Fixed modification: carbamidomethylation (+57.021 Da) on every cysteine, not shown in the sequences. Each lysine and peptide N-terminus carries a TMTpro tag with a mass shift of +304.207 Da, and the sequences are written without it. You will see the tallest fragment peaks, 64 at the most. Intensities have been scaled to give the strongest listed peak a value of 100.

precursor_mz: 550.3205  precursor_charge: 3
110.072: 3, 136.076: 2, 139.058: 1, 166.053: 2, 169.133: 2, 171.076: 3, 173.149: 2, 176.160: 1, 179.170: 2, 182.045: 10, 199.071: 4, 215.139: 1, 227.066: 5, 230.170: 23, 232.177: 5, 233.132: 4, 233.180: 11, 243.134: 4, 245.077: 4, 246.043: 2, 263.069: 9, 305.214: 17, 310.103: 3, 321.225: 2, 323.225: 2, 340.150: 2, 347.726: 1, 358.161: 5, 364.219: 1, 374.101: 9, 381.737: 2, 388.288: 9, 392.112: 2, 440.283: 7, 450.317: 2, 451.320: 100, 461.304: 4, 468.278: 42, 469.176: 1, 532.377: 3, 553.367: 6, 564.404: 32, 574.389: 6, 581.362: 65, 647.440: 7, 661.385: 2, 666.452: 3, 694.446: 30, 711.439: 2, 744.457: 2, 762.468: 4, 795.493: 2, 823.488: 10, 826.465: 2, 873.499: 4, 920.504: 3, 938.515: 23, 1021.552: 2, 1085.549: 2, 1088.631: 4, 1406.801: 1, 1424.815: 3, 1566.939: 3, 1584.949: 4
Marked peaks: Imm-Y 136.076, LE-CO internal 215.139, ED-H2O internal 227.066, LE internal 243.134, ED internal 245.077, DM(+15.99) internal 263.069, cleaved tag 305.214, LED-H2O internal 340.150, LED internal 358.161, EDM(+15.99)-H2O internal 374.101, EDM(+15.99) internal 392.112, a1 440.283, y1 451.320, b1 468.278, a2 553.367, y2 564.404, b2 581.362, y3-CH4SO 647.440, a3 666.452, b3 694.446, y3 711.439, y4-CH4SO 762.468, a4 795.493, b4 823.488, y4 826.465, b5-H2O 920.504, b5 938.515, b6-CH4SO 1021.552, b6 1085.549
Best candidate: YILEDM(+15.99)LK (prob. 0.99)
Mods: oxidation on M6; Molecular formula: C63[13C]14H127N11[15N]4O21S; Monoisotopic mass: 1647.9403 Da; Precursor mass error: -0.4 ppm; Intensity explained: 75%; Bond coverage: 7 of 7; From protein: Long-chain-fatty-acid--CoA ligase (ACSL1, A0A9F2QTX3); Precursor neutral mass: 1647.940 Da; Residues whose order the peaks leave open: none

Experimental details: The sample is from Python bivittatus. Experimental condition: material: heart ventricle tissue; mixed: pooled feeding timepoints (TMT multiplex). Enzyme used for proteolysis: trypsin. MS instrument: Q Exactive HF-X. The software merged each recognised isotope cluster into one peak at charge 1.